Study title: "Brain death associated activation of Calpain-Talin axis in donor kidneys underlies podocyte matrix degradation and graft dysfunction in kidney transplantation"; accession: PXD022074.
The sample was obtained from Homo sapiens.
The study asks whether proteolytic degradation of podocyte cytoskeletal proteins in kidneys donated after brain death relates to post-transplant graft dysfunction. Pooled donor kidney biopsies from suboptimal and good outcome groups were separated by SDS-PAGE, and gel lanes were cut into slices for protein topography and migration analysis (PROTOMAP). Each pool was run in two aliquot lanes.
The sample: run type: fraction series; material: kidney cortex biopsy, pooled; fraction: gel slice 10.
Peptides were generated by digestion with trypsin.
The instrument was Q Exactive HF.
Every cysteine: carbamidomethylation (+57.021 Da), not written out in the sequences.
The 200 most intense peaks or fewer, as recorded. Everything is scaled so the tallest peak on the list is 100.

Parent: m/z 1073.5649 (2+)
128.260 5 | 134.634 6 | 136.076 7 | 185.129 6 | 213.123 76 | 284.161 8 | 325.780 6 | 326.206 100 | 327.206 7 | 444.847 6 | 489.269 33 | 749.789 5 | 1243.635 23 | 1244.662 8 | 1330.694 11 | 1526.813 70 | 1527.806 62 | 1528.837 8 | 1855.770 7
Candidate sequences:
1) [Acetyl]-VAIYMPVSPLAVAAMLACAR, low, 40%
Neutral mass: 2145.115 Da
Ion assignments:
  1330.694 y13
  1526.813 y15
  213.123 b2
  326.206 b3
  489.269 b4
  185.129 a2
  284.161 internal-PVS
  136.076 imm. Y
  327.206 b3 M+1
  1527.806 y15 M+1